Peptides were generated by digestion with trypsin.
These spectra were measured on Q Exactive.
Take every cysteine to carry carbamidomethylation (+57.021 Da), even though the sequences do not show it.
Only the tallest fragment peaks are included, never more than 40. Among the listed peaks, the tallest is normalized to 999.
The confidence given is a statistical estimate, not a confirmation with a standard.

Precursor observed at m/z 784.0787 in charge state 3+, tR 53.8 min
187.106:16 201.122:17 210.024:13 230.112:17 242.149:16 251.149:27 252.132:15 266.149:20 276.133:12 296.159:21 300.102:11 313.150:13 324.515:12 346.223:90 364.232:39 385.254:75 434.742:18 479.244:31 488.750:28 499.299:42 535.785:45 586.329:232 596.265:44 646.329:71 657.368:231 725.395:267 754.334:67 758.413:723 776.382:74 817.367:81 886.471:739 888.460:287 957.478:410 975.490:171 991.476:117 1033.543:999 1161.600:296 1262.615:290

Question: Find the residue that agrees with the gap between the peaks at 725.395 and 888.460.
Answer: The interval measures 163.065 and matches tyrosine (Y), residue mass 163.063.

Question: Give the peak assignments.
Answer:
- 385.254: y(3)
- 499.299: y(4)
- 586.329: y(5)
- 657.368: y(6)
- 758.413: y(7)
- 886.471: y(8)
- 1033.543: y(9)
- 1161.600: y(10)
- 251.149: b(2)
- 364.232: b(3)
- 725.395: b(6)
- 888.460: b(7)
- 975.490: b(8)
- 346.223: b(3)-H2O
- 957.478: b(8)-H2O
- 479.244: b(8)-H2O²⁺
- 535.785: b(9)-H2O²⁺
- 201.122: internal-SL
- 230.112: internal-TQ
- 276.133: internal-QF

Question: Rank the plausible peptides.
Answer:
1. HILPTYYSLTQFQTASNPLR (prob. 99%)

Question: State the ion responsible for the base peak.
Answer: m/z 1033.543 corresponds to y(9), i.e. the last 9 residues (FQTASNPLR), charge 1+.